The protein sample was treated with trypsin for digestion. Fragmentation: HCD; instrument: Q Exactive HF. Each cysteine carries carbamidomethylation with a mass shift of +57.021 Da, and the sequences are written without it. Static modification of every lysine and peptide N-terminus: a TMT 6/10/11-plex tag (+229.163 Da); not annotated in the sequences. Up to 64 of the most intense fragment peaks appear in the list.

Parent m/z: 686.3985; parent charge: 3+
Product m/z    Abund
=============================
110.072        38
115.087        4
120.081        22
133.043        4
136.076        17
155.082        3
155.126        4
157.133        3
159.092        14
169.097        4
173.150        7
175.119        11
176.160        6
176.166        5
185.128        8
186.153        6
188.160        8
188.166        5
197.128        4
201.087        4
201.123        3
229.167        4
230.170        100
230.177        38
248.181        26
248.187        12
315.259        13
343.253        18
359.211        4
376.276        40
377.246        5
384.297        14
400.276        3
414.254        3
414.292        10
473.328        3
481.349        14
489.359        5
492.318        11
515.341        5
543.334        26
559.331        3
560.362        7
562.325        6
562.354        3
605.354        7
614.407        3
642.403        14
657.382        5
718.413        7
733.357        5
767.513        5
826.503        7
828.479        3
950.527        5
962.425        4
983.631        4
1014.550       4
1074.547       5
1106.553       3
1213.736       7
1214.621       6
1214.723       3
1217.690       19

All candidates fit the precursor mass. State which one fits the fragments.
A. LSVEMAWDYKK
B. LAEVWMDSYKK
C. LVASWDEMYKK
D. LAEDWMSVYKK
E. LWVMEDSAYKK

Option B. Matched b and y fragment ions: 2 for A, 9 for B, 2 for C, 5 for D and 2 for E.

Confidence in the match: 0.98
Assigned peaks: 136.076 is imm Y, 159.092 is imm W, 230.170 is cleaved tag, 315.259 is a1, 343.253 is b1, 376.276 is y1, 414.292 is b2, 492.318 is y4^2+, 515.341 is a3, 543.334 is b3, 614.407 is a4, 642.403 is b4, 828.479 is b5, 983.631 is y4, 1074.547 is b7